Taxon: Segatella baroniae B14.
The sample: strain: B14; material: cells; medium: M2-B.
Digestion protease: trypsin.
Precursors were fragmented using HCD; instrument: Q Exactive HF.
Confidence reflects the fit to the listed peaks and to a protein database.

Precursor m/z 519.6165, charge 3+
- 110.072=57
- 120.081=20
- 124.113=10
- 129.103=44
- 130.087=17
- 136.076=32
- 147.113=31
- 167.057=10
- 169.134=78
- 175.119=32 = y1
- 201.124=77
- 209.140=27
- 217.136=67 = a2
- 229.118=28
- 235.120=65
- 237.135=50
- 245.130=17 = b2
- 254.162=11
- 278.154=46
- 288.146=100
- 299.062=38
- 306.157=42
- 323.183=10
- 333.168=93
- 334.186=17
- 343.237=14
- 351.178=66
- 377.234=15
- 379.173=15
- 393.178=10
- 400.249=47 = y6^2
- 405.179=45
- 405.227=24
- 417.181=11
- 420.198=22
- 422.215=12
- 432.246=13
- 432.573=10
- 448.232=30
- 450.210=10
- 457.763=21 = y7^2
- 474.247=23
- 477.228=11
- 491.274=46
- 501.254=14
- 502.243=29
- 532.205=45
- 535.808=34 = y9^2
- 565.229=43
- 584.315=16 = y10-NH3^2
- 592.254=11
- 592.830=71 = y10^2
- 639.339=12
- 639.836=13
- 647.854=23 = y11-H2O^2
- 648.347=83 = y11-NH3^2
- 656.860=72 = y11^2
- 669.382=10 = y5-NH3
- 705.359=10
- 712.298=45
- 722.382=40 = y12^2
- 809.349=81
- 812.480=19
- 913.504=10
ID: LMQNGVDINQIRR (prob. 99%)
PTMs: none | Chemical formula: C64H113N23O20S | Calculated mass: 1555.8253 Da | Mass error: +1.5 ppm | Explained intensity: 25% | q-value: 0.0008 | From protein: Putative polysaccharide biosynthesis protein (PBR_1868, D8DUW5) | Position in protein: 51-63 | Protein's organism: Segatella baroniae | Observed mass: 1555.828 Da | Order not shown by the fragments: G5-V6, I8-R12